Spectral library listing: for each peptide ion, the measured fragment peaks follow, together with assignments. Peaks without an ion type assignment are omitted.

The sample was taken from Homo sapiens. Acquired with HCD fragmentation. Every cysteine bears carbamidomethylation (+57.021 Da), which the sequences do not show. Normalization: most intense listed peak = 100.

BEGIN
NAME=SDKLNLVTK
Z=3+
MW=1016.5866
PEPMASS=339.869
MZ	I(rel) %	assignment
129.102	97.51	y1-18
130.086	32.13	y1-17
147.113	57.67	y1
173.128	8.27	internal-VT-28
175.071	12.46	a2
183.112	4.19	internal-VT-18
185.165	6.74	internal-LV-28
200.139	4.19	internal-LN-28
201.123	7.90	internal-VT
203.066	9.30	b2
213.159	4.10	internal-LV
228.134	14.18	internal-LN
230.149	26.98	y2-18
231.133	5.21	y2-17
244.128	8.87	internal-DK
248.160	100.00	y2
313.151	9.91	b3-18
329.218	9.49	y3-18
331.161	6.96	b3
347.228	55.91	y3
357.211	6.44	internal-DKL
399.757	10.08	y7-17^2
408.271	12.07	y7^2
426.234	20.62	b4-18
444.244	22.16	b4
457.271	7.28	y8-17^2
460.313	14.50	y4
465.784	10.65	y8^2
469.313	4.08	internal-KLNL
471.255	4.49	internal-DKLN
541.261	18.62	b5-17
557.330	5.50	y5-17
558.287	31.54	b5
574.355	13.48	y5
643.376	4.12	a6
654.345	6.90	b6-17
670.413	6.15	y6-17
671.368	11.21	b6
687.438	26.49	y6
END
Confidence: very strong, 99%

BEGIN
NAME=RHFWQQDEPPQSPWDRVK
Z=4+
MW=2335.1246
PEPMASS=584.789
MZ	I(rel) %	assignment
120.081	15.01	imm(F)
129.102	10.17	y1-18
159.092	44.00	imm(W)
226.117	13.84	internal-PQ
245.077	7.75	internal-DE
277.140	8.89	b2-17
294.167	33.05	b2
313.150	9.05	internal-PQS
314.161	23.61	b4^2
323.173	18.92	internal-PPQ
378.190	30.95	b5^2
400.724	36.40	y6^2
402.284	23.84	y3
410.203	15.59	internal-PPQS
413.239	20.04	a3
423.224	10.60	b3-18
441.236	57.26	b3
491.219	22.17	b7-17^2
499.732	39.21	b7^2
517.307	15.94	y4
555.740	12.55	b8-17^2
556.243	13.74	b8-17^2 M+1
556.802	25.98	y9^2
564.253	43.49	b8^2
596.319	7.85	y10-18^2
596.815	9.11	y10-17^2
599.317	14.83	a4
604.264	12.22	b9-17^2
605.324	100.00	y10^2
612.782	20.41	b9^2
627.316	57.69	b4
660.838	8.73	y11-18^2
661.335	9.90	y11-17^2
703.385	27.69	y5
727.365	18.94	y12^2
755.370	28.65	b5
782.391	11.27	y13-18^2
782.873	12.44	y13-17^2
800.441	88.70	y6
887.473	58.56	y7
1015.540	10.69	y8
1112.590	24.35	y9
1127.501	19.35	b8
1209.632	8.94	y10
1210.641	8.95	y10 M+1
END
Confidence: very strong, 99%

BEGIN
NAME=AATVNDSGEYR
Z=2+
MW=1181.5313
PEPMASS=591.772
MZ	I(rel) %	assignment
115.087	6.95	a2
136.077	1.29	imm(Y)
143.082	10.13	b2
155.082	1.48	internal-AT-18
158.093	1.10	y1-17
173.093	2.37	internal-AT
173.129	22.46	internal-TV-28
175.119	4.61	y1
183.113	3.03	internal-TV-18
201.124	9.63	internal-TV
214.119	2.60	internal-VN
226.119	22.85	b3-18
230.078	1.63	internal-ND
244.130	19.79	b3
315.166	1.70	internal-TVN
321.156	1.53	y2-17
325.188	10.99	b4-18
338.183	14.98	y2
420.676	1.13	y7^2
439.231	1.12	b5-18
440.214	1.01	b5-17
467.229	1.74	y3
470.215	1.84	y8^2
511.734	2.84	y9-18^2
520.735	1.02	y9^2
524.248	11.32	y4
547.251	2.96	y10-18^2
582.765	3.34	parent-18^2
611.280	37.62	y5
708.299	1.38	y6-18
709.277	1.03	y6-17
726.307	24.68	y6
822.336	2.83	y7-18
823.324	9.49	y7-17
840.350	100.00	y7
922.389	2.66	y8-17
939.418	27.03	y8
1022.452	1.35	y9-18
1023.455	1.38	y9-18 M+1
1040.466	13.72	y9
END
Confidence: very strong, 99%

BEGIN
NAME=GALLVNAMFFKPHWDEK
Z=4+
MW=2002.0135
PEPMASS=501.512
MZ	I(rel) %	assignment
110.072	3.61	imm(H)
120.081	47.73	imm(F)
129.066	11.08	b2
129.103	61.36	y1-18
130.087	6.39	y1-17
147.113	18.33	y1
158.093	5.37	internal-NA-28
159.092	6.29	imm(W)
185.165	40.77	internal-LV-28
186.088	10.42	internal-NA
199.181	44.73	internal-LL-28
203.086	4.51	internal-AM
213.160	15.93	internal-LV
214.119	37.24	internal-VN
227.176	16.64	internal-LL
235.120	10.46	internal-PH
242.150	45.62	b3
258.145	25.00	y2-18
276.156	26.83	y2
285.157	23.64	internal-VNA
317.128	20.31	internal-NAM
464.199	5.63	internal-NAMF
536.223	15.89	internal-PHWD
543.770	17.51	y8^2
577.266	24.57	y4
617.306	37.03	y9^2
665.265	8.03	internal-PHWDE
682.826	26.82	y10^2
718.345	30.05	y11^2
775.366	43.83	y12^2
775.874	47.07	y12^2 M+1
793.359	9.01	y6-18
811.376	100.00	y6
824.901	26.44	y13^2
939.470	7.29	y7
1086.546	20.15	y8
1233.615	20.37	y9
END
Confidence: very strong, 99%